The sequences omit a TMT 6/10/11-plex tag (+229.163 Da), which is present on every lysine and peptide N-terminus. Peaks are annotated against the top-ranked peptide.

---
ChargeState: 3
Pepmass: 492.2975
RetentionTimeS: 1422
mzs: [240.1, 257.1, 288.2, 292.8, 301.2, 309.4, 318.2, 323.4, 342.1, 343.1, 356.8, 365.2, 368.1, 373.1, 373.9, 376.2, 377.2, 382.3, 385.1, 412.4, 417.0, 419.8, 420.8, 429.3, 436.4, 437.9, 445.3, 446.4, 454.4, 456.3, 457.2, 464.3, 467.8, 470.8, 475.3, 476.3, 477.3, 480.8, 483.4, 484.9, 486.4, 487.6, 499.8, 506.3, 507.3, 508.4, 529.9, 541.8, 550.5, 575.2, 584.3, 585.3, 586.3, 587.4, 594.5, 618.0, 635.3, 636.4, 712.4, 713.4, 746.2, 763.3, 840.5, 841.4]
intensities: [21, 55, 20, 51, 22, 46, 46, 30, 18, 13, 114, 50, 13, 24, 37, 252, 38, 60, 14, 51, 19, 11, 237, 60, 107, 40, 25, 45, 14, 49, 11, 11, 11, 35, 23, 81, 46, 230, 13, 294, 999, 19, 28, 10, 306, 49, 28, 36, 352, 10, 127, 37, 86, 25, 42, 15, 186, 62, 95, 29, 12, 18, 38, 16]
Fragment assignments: prec-H2O+++ (486.4), b7++ (550.5), y2+ (507.3), b6++ (484.9), y1+ (376.2), b5++ (420.8), y3+ (635.3), b3+ (584.3), b4++ (356.8), b4+ (712.4), b6-H2O++ or b6-NH3++ (476.3), y3+ M+1 (636.4), y4++ (382.3), y2+ M+1 (508.4), b2+ (456.3), y5++ (446.4), b5+ (840.5), y1+ M+1 (377.2), b3+ M+1 (585.3), b4+ M+1 (713.4), b5+ M+1 (841.4), b2+ M+1 (457.2)
Call: ILQQQQMK
Confidence: confident, 99%
Monoisotopic mass: 1473.8743 Da | Error: -2.5 ppm | Organism: Homo sapiens | Residues the ladder does not order: I1-L2

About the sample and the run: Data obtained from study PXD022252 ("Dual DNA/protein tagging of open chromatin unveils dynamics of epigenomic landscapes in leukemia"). Organism of origin: Homo sapiens. Experimental condition: material: nuclear lysate; extract: streptavidin enrichment of biotin-tagged chromatin proteins. Protease: trypsin. How were the spectra acquired? On LTQ Orbitrap, using CID. Fragment m/z values are accurate only to about 0.5.